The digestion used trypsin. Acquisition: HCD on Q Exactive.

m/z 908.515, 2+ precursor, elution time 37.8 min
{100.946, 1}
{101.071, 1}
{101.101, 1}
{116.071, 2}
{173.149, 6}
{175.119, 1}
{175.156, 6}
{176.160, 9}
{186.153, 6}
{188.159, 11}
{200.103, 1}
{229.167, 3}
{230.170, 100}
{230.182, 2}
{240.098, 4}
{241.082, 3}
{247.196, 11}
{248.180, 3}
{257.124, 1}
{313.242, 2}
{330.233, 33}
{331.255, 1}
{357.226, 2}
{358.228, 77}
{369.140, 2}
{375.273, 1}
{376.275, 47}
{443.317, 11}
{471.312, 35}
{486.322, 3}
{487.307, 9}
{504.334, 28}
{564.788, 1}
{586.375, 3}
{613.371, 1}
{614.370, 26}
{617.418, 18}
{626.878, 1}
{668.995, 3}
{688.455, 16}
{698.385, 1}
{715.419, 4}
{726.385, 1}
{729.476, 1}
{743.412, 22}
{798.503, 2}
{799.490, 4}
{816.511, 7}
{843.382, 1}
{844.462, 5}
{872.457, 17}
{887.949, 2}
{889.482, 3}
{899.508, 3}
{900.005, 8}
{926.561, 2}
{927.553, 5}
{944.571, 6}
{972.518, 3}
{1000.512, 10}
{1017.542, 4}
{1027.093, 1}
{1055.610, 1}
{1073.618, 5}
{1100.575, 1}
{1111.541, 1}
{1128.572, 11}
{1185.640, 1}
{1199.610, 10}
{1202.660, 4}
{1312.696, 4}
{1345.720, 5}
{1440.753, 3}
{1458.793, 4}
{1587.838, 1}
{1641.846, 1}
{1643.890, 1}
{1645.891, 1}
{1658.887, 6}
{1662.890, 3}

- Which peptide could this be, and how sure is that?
  [+229.1629]-QLE[+14.0157]EEQQALQK[+229.1629]
P(correct): 90%

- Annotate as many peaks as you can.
  imm Q (101.071); internal-QA (200.103); cleaved tag (230.170); internal-QQ (257.124); a1 (330.233); b1 (358.228); y1 (376.275); a2 (443.317); b2 (471.312); y2-H2O (486.322); y2-NH3 (487.307); y2 (504.334); a3 (586.375); b3 (614.370); y3 (617.418); y4 (688.455); a4 (715.419); b4-NH3 (726.385); b4 (743.412); y5-NH3 (799.490); y5 (816.511); a5 (844.462); b5 (872.457); prec-H2O^2 (899.508); prec-NH3^2 (900.005); y6-NH3 (927.553); y6 (944.571); a6 (972.518); b6 (1000.512); y7-H2O (1055.610); y7 (1073.618); a7 (1100.575); b7-NH3 (1111.541); b7 (1128.572); y8-NH3 (1185.640); b8 (1199.610); y8 (1202.660); b9 (1312.696); y9 (1345.720); b10 (1440.753); y10 (1458.793)

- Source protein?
  Tropomyosin beta chain (Tpm2, P58774), residues 38 to 48.

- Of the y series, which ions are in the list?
  y1, y2, y3, y4, y5, y6, y7, y8, y9 and y10.